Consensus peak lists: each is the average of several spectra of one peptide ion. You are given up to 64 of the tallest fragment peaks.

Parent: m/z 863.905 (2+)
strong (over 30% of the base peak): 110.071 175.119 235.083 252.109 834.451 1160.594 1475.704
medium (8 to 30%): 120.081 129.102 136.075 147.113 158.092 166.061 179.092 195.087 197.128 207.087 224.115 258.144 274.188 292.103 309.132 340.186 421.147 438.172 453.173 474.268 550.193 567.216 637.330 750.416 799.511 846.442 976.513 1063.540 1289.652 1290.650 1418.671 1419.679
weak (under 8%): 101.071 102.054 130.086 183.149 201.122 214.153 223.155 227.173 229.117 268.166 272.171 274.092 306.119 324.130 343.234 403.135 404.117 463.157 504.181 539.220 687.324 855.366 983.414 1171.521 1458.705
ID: NHGEEPSPELYAEVR (confidence 99%)
Molecular formula: C74H111N21O27 | Taxon: Escherichia coli
Peak labels: 102.054 is E immonium, 110.071 is H immonium, 136.075 is Y immonium, 158.092 is y1-NH3, 175.119 is y1, 195.087 is int HG, 201.122 is int EV-CO, 224.115 is a2, 229.117 is int EV, 235.083 is b2-NH3, 252.109 is b2, 274.188 is y2, 292.103 is b3-NH3, 306.119 is int HGE-H2O, 309.132 is b3, 324.130 is int HGE, 340.186 is int PEL, 421.147 is b4-NH3, 438.172 is b4, 453.173 is int HGEE, 474.268 is y4, 539.220 is a5, 550.193 is b5-NH3, 567.216 is b5, 637.330 is y5, 750.416 is y6, 976.513 is y8, 1063.540 is y9, 1160.594 is y10, 1289.652 is y11, 1290.650 is y11 M+1, 1418.671 is y12, 1419.679 is y12 M+1, 1475.704 is y13

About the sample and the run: The sample was sourced from Escherichia coli. Fragmented using HCD.